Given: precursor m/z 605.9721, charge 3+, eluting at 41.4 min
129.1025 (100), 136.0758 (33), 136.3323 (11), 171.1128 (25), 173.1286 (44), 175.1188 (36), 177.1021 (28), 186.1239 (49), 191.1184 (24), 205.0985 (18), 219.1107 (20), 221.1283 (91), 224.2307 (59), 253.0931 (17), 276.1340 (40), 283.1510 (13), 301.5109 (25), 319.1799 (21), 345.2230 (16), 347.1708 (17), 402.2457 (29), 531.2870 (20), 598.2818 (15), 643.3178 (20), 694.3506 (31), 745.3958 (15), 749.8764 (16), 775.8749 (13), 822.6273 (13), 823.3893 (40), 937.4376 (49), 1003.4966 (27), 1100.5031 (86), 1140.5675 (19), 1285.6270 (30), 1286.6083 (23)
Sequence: IGFAAAGKYNEYENLR (confidence 0.99)
Monoisotopic mass: 1814.8951 Da
Matched intensity: 42%
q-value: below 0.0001
Protein match: Proteasome subunit alpha (prcA, A0ABY6I2K3)
Taxon: Streptomyces peucetius
Peak annotations: immonium Y 136.0758, b2 171.1128, y1 175.1188, GFA internal 276.1340, GFAA internal 347.1708, y3 402.2457, b6 531.2870, b12 2+ 643.3178, y5 694.3506, y13 2+ 749.8764, y6 823.3893, y7 937.4376, y8 1100.5031, b12 1285.6270

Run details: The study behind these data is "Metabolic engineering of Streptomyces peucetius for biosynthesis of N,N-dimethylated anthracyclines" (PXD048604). The analysed material came from Streptomyces peucetius subsp. caesius. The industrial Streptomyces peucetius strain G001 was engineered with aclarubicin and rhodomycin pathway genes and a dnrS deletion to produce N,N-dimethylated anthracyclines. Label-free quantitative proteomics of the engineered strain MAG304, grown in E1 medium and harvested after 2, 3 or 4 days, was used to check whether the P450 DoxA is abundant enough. Proteins were digested with trypsin. Measured on Q Exactive HF (HCD).